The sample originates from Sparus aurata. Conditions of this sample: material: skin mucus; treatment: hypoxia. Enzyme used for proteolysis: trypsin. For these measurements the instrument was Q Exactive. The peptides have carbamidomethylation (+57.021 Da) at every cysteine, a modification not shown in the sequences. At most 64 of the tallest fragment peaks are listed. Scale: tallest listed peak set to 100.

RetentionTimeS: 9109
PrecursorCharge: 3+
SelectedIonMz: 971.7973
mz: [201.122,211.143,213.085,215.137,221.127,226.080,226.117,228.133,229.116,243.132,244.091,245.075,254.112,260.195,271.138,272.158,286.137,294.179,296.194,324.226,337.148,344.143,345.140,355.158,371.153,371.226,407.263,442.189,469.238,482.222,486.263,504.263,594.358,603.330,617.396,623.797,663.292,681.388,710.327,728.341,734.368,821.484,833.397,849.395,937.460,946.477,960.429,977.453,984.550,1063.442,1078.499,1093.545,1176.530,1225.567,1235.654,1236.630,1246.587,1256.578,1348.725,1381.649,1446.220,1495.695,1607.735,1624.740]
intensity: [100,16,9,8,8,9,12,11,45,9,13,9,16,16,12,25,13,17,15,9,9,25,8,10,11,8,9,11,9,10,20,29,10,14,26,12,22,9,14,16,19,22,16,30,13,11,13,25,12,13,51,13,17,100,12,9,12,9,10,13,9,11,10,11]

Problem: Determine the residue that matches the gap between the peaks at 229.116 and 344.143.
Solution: Spacing 115.027 -> aspartate (D), residue mass 115.027.

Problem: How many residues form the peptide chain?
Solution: The peptide has 26 residues.

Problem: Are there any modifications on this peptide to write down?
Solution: None.

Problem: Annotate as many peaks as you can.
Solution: a2 201.12; int DP 213.09; int IE-CO 215.14; int EN-H2O 226.08; b2 229.12; int IE 243.13; int EN 244.09; int DE 245.08; y2 260.20; int NGV 271.14; int DGL 286.14; b3 344.14; int TQD 345.14; y3-H2O 371.23; y4 504.26; y5 603.33; int PSSLYD 663.29; b7-H2O 710.33; b7 728.34; y6 734.37; y7 849.40; y8-NH3 960.43; y8 977.45; b10 1063.44; y9 1078.50; b11 1176.53; y10 1225.57; y12 1381.65; y13 1495.70; y14 1624.74

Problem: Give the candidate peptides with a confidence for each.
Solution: DLDPSSLYDGLIENGVFTQDMVDEIK
Confidence: confident
Probable co-eluting peptide: SLAISAGVPVVPGTDAPIASLHEAQAFAETYGFPIIFK (4+, m/z 972.02): b3 272.16; y2 294.18; y3 407.26; y5 617.40; y7 821.48; y8 984.55